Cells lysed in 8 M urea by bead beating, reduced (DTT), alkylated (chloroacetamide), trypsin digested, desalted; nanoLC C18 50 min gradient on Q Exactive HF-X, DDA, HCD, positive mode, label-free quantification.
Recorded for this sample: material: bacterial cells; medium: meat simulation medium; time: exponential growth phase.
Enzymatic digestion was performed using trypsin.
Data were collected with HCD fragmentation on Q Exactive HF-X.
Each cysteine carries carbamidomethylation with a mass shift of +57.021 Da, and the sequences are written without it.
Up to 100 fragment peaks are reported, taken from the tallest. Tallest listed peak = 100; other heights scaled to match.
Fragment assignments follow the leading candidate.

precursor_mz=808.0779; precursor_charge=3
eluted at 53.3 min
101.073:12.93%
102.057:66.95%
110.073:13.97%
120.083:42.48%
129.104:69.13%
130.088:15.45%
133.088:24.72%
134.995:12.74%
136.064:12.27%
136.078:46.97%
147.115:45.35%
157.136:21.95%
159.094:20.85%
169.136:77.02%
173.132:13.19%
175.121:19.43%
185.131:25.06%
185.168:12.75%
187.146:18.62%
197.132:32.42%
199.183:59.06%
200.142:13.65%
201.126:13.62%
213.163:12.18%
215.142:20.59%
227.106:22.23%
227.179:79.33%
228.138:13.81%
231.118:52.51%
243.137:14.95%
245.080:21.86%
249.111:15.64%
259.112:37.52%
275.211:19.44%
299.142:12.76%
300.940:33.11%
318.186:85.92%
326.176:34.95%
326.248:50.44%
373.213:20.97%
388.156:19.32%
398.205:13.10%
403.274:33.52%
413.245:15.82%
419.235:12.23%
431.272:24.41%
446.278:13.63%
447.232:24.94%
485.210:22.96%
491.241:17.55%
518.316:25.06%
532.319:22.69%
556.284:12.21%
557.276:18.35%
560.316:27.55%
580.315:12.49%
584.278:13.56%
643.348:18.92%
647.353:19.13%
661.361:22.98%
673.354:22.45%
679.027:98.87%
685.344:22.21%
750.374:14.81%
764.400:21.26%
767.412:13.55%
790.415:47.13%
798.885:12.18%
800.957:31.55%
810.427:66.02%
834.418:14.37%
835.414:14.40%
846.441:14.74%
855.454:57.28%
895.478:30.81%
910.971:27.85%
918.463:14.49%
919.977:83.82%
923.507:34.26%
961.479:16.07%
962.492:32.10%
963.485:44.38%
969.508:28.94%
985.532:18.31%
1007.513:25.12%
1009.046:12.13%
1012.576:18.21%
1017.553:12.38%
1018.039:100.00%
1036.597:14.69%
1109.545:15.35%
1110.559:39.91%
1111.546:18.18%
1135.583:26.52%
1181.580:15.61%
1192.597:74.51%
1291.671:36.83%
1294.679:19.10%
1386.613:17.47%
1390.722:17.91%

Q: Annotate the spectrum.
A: 101.073 is Imm-Q; 102.057 is Imm-E; 120.083 is Imm-F; 129.104 is y1-H2O; 130.088 is y1-NH3; 136.078 is Imm-Y; 147.115 is y1; 159.094 is Imm-W; 231.118 is a2; 259.112 is b2; 275.211 is y2; 326.176 is internal EPV; 388.156 is b3; 485.210 is b4; 518.316 is y4; 556.284 is a5; 584.278 is b5; 647.353 is y5; 679.027 is y17³⁺; 767.412 is y12-H2O²⁺; 810.427 is y6; 846.441 is y14-H2O²⁺; 855.454 is y14²⁺; 910.971 is y15-H2O²⁺; 919.977 is y15²⁺; 923.507 is y7; 969.508 is y16²⁺; 1018.039 is y17²⁺; 1036.597 is y8; 1294.679 is y10; 1386.613 is b12

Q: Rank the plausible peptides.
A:
1. (pyro)-QFEPVEGTEKEELLYEGWKK (99%)
Probably co-isolated: LIVVGGAGSLYVDPEK [z=2] - 227.179 is b2; 326.248 is b3; 373.213 is y3; 750.374 is y6; 1007.513 is y9; 1135.583 is y11; 1192.597 is y12; 1291.671 is y13